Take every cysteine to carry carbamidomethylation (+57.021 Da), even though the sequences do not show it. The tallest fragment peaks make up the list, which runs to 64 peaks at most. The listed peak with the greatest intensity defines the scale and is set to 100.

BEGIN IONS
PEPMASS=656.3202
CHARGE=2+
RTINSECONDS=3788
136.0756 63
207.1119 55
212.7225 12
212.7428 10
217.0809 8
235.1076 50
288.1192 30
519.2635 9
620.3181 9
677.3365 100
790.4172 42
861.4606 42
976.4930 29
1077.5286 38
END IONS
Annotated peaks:
  136.0756 immonium Y
  207.1119 a2+
  217.0809 int(TD)
  235.1076 b2+
  288.1192 int(ATD)
  519.2635 y4+
  620.3181 y5+
  677.3365 y6+
  790.4172 y7+
  861.4606 y8+
  976.4930 y9+
  1077.5286 y10+
Proposed sequence: YATDAIGTASWR 99%
Bond coverage: 7 of 11 | Measured neutral mass: 1310.626 Da | Stretches of unproven order: Y1-A2, A9-R12

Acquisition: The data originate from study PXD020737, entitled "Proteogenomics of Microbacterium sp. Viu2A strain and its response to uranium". The material is from Microbacterium sp. Conditions of this sample: strain: Viu2A. Peptides were produced with trypsin as the protease. Measured on Q Exactive HF.